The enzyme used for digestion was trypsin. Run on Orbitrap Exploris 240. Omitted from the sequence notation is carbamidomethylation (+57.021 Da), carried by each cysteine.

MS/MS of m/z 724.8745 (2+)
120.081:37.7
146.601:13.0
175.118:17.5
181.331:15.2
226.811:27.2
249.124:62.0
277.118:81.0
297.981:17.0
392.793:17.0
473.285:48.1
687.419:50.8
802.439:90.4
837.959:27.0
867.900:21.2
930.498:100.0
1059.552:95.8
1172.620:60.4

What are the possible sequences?
FELEQDTLGQIR (firm)

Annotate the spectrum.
{"120.081": "Imm-F", "175.118": "y(1)", "249.124": "a(2)", "277.118": "b(2)", "473.285": "y(4)", "687.419": "y(6)", "802.439": "y(7)", "930.498": "y(8)", "1059.552": "y(9)", "1172.620": "y(10)"}